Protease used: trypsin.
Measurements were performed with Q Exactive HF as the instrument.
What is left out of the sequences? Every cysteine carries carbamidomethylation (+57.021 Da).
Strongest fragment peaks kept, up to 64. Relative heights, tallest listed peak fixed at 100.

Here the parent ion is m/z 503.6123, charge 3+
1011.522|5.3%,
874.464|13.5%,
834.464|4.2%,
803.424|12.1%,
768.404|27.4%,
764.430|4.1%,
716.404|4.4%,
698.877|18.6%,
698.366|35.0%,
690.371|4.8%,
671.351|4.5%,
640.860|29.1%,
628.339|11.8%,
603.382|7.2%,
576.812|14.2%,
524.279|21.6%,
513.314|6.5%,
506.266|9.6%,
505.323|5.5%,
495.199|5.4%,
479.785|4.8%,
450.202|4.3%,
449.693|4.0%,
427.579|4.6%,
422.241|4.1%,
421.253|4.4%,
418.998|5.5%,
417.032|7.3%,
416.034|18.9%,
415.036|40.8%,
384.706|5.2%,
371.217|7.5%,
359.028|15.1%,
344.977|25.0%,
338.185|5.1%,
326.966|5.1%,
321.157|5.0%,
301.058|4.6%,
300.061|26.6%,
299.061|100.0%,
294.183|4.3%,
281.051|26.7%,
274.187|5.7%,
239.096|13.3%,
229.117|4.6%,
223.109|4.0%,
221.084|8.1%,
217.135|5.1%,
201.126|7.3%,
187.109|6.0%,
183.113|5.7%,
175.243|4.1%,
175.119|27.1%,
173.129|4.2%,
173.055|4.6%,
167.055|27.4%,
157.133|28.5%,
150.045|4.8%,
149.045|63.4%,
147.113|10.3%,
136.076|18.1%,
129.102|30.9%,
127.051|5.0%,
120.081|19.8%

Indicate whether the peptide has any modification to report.
None to report.

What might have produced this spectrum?
LDKLRDPFSVYR
How sure: high

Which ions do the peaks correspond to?
175.12 = y(1), 338.19 = y(2), 524.28 = y(4), 671.35 = y(5), 768.40 = y(6), 384.71 = y(6)^2, 576.81 = y(9)^2, 640.86 = y(10)^2, 427.58 = y(10)^3, 698.37 = y(11)^2, 229.12 = b(2), 371.22 = b(6)^2, 321.16 = y(2)-17, 506.27 = y(4)-18, 201.13 = a(2), 513.31 = internal DKLR, 120.08 = immonium F, 136.08 = immonium Y